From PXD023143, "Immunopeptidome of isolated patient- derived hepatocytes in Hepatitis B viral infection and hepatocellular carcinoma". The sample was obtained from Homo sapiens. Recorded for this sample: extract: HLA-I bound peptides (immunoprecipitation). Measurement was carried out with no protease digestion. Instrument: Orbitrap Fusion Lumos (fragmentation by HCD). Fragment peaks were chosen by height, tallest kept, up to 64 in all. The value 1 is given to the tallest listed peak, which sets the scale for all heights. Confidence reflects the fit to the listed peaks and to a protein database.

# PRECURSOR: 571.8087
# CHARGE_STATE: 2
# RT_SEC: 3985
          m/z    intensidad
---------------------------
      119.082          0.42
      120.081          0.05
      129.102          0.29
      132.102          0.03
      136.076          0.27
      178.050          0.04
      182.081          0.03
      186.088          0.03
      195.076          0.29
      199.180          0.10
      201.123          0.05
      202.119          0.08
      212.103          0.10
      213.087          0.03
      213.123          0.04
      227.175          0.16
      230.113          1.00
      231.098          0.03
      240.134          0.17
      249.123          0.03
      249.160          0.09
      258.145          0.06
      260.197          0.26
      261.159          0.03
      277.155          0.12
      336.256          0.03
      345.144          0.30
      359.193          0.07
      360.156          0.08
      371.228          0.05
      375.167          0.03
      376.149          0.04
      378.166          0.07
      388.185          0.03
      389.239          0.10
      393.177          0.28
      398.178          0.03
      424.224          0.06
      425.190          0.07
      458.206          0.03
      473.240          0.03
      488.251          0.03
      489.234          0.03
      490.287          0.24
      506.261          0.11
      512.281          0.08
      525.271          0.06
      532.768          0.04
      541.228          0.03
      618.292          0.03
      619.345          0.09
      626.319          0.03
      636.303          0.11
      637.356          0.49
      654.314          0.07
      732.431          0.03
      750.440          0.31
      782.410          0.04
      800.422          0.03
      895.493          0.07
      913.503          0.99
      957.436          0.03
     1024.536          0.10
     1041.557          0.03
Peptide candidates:
- TQYIFTEKL (prob. 99%)
Formula: C54H83N11O16
Theoretical neutral mass: 1141.6019 Da
Precursor error: +0.8 ppm
Bonds covered: 8 of 8
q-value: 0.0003
Source protein: H/ACA ribonucleoprotein complex non-core subunit NAF1 (NAF1, Q96HR8)
Species: Homo sapiens
Neutral mass: 1141.603 Da
Explained peaks:
120.08,imm F
132.10,y1
136.08,imm Y
202.12,a2
212.10,b2-H2O
213.09,b2-NH3
230.11,b2
231.10,int TE
240.13,int EK-H2O
249.12,int FT
249.16,int YI-CO
258.15,int EK
260.20,y2
261.16,int IF
277.16,int YI
359.19,int TEK
360.16,int FTE-H2O
371.23,y3-H2O
375.17,b3-H2O
376.15,b3-NH3
378.17,int FTE
389.24,y3
393.18,b3
424.22,int YIF
488.25,b4-H2O
489.23,b4-NH3
490.29,y4
506.26,b4
512.28,y8-H2O(2+)
525.27,int YIFT
619.35,y5-H2O
636.30,b5-NH3
637.36,y5
732.43,y6-H2O
750.44,y6
895.49,y7-H2O
913.50,y7
1024.54,y8-NH3
1041.56,y8